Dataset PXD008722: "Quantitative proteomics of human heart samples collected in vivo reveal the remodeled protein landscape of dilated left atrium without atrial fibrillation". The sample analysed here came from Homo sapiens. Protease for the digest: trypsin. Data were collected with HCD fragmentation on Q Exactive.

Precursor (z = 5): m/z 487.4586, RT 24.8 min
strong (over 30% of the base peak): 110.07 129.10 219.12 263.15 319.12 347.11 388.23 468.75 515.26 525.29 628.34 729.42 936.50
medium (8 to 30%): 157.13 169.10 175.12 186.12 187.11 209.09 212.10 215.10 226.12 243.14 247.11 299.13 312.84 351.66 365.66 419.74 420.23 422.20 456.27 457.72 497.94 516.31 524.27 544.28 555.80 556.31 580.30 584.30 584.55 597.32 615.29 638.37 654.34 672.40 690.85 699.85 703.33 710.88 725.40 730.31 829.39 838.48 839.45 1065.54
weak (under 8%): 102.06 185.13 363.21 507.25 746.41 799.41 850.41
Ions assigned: 175.12 = y1, 388.23 = y4, 525.29 = y5, 263.15 = y5^2, 638.37 = y6, 725.40 = y7, 363.21 = y7^2, 839.45 = y8, 420.23 = y8^2, 936.50 = y9, 468.75 = y9^2, 312.84 = y9^3, 1065.54 = y10, 597.32 = y11^2, 654.34 = y12^2, 710.88 = y13^2, 746.41 = y14^2, 497.94 = y14^3, 215.10 = b2, 829.39 = b7, 507.25 = b9^2, 524.27 = y10-H2O^2, 187.11 = a2, 157.13 = LA-CO internal, 185.13 = LA internal, 186.12 = GK internal, 212.10 = PN internal, 243.14 = NK internal, 299.13 = PNS internal, 102.06 = imm(E), 110.07 = imm(H)
ID: VDGKEYHLAINKEPNSLHGGVR
How sure: confident, 99%
Mods: none
Monoisotopic mass: 2432.2561 Da
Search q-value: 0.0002
Species: Homo sapiens
Observed mass: 2432.257 Da
Stretches of unproven order: V1-D2, G3-H7, G19-V21